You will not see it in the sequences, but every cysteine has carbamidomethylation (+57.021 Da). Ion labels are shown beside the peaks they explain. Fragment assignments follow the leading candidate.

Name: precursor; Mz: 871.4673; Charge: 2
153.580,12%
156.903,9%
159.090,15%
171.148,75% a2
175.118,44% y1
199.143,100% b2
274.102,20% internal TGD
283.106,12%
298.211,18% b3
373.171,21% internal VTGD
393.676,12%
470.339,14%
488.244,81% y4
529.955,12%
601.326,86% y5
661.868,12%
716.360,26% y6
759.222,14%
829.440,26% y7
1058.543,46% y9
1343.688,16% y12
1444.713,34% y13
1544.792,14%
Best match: VVVTGDITQIDLPTDR - near certain, 99%
Mods: none
Calculated monoisotopic mass: 1740.9258 Da
Explained intensity: 82%
Bond coverage: 9 of 15
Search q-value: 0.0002
Protein match: PhoH-like protein (ybeZ, A0A0K2GJL4)
Position in protein: 261-276
Species: Nitrospira moscoviensis
Residues the ladder does not order: G5-I7, T8-Q9, P13-D15

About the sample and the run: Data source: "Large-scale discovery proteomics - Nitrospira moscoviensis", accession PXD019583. The sample is from Nitrospira moscoviensis. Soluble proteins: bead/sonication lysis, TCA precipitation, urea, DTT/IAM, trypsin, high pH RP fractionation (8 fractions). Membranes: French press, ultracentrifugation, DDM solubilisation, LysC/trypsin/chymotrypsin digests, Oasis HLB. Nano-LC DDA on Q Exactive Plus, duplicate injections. Experimental condition: run type: fraction series; strain: M-1; genome: NZ_CP011801.1; material: cells; medium: NOB mineral salts medium with nitrite; setting: membrane bioreactor, steady state; extract: soluble protein fraction, high pH reversed-phase fractionated; fraction: high pH fraction 5. The peptides come from proteins digested with trypsin.